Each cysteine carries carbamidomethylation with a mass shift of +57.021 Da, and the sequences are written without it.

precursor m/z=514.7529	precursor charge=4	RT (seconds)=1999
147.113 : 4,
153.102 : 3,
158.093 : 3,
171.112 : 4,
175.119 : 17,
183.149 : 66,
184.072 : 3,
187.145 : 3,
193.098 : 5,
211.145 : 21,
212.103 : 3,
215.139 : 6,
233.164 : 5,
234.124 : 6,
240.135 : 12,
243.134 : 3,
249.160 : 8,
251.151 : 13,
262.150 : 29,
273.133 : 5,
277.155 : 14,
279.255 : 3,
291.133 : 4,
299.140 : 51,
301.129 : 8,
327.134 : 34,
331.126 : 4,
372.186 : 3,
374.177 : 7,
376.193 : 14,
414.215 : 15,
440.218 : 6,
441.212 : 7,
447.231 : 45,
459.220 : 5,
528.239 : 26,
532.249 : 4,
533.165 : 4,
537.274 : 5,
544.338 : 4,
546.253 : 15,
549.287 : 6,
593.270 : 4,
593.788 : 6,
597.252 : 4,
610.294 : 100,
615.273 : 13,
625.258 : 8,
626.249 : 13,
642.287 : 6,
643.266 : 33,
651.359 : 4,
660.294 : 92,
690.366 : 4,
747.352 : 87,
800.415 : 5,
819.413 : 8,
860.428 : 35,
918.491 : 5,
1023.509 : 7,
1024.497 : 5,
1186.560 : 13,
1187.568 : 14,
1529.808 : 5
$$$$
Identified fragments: y1-NH3 = 158.093 | y1 = 175.119 | PI-CO internal = 183.149 | PI internal = 211.145 | NP internal = 212.103 | b2-NH3 = 240.135 | IY-CO internal = 249.160 | IH internal = 251.151 | y2 = 262.150 | HY-CO internal = 273.133 | IY internal = 277.155 | YY-CO internal = 299.140 | HY internal = 301.129 | YY internal = 327.134 | QDS internal = 331.126 | b3 = 372.186 | y6 2+ = 374.177 | y3 = 376.193 | YIH internal = 414.215 | IYY internal = 440.218 | b4-H2O = 441.212 | y4 = 447.231 | b4 = 459.220 | b5-H2O = 528.239 | PIYY internal = 537.274 | b5 = 546.253 | y5-NH3 = 593.270 | y9 2+ = 593.788 | y5 = 610.294 | b6-H2O = 642.287 | b6-NH3 = 643.266 | b6 = 660.294 | y6 = 747.352 | y7 = 860.428 | y8 = 1023.509 | y9 = 1186.560 | y9 M+1 = 1187.568
Proposed sequence: KQDSSNPIYYIHYANSR, secure, 99%
Modified residues: none
Formula: C91H134N26O29
Matched intensity: 86%
Cleavages seen: 13 of 16
Protein match: Arginine--tRNA ligase (argS, P56128)
Protein's organism: Helicobacter pylori
Measured neutral mass: 2054.982 Da
Order taken from the database: K1-D3, P7-I8

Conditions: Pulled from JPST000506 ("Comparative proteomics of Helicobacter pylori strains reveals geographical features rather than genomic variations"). The sample: organism: Helicobacter pylori. The protein sample was treated with trypsin for digestion.